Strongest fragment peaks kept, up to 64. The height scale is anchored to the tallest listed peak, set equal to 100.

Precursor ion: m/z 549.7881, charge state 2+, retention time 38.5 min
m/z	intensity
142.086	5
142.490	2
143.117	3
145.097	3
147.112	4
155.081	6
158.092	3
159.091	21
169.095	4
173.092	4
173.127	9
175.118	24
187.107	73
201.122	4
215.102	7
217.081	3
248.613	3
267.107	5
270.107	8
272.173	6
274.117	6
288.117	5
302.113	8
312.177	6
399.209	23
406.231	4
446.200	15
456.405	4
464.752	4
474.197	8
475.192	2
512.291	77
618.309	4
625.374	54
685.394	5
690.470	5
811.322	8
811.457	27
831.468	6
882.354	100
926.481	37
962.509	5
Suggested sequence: ATDWILSHR
Confidence in the match: 99%
Bond coverage: 7 of 8 | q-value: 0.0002 | Residues the ladder does not order: A1-T2
Marked peaks: 145.097: a2, 155.081: b2-H2O, 158.092: y1-NH3, 159.091: immonium W, 173.092: b2, 173.127: int. LS-CO, 175.118: y1, 201.122: int. LS, 217.081: int. TD, 270.107: b3-H2O, 274.117: int. DW-CO, 288.117: b3, 302.113: int. DW, 312.177: y2, 399.209: y3, 406.231: y6^2, 446.200: a4, 474.197: b4, 512.291: y4, 625.374: y5, 811.457: y6, 926.481: y7

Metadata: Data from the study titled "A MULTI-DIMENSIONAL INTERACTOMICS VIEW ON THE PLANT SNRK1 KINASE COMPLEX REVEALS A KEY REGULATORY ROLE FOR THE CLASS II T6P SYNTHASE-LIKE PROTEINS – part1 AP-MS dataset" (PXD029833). The analysed material came from Arabidopsis thaliana. Enzyme: trypsin.